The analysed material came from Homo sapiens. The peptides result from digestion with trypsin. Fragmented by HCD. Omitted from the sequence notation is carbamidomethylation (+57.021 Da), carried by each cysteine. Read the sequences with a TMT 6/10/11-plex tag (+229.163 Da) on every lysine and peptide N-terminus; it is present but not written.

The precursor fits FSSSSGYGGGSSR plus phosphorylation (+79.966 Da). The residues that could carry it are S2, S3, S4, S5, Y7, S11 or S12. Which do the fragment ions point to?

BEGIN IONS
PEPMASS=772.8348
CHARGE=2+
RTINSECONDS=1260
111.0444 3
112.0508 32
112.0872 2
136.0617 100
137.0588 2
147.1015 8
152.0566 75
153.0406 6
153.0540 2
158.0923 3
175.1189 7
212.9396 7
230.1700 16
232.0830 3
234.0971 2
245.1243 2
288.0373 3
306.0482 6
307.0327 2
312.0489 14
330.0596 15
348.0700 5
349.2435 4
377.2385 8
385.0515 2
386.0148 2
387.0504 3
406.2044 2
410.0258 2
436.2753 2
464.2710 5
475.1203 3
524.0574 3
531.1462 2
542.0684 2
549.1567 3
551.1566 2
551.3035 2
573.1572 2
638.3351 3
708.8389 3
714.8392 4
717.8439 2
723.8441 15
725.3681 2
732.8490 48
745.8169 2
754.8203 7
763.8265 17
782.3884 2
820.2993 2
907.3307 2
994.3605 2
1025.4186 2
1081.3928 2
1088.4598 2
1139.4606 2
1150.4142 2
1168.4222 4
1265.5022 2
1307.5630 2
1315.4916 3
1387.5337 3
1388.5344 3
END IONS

The modification is on Y7: FSSSSGY(+79.97)GGGSSR. The fragment evidence, b5 at 725.3681, b6 at 782.3884 and y8 at 820.2993, agrees with Y7 but not with S5. Take b4 at 638.3351, b5 at 725.3681 and b6 at 782.3884: this evidence fits Y7 and not S4. Take b4 at 638.3351, b6 at 782.3884 and y10 at 994.3605: this evidence fits Y7 and not S3.

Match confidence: 0.99
Peak annotations: immonium R-NH3 at 112.0872 | y1-NH3 at 158.0923 | y1 at 175.1189 | cleaved tag at 230.1700 | y2-NH3 at 245.1243 | a1 at 349.2435 | b1 at 377.2385 | y4 at 406.2044 | a2 at 436.2753 | b2 at 464.2710 | b3 at 551.3035 | b4 at 638.3351 | parent-H3PO4++ at 723.8441 | b5 at 725.3681 | parent-H2O++ at 763.8265 | b6 at 782.3884 | y8 at 820.2993 | y9 at 907.3307 | y10 at 994.3605 | b7 at 1025.4186 | y11 at 1081.3928 | b9 at 1139.4606 | y12-H2O at 1150.4142 | y12 at 1168.4222 | b11-H2O at 1265.5022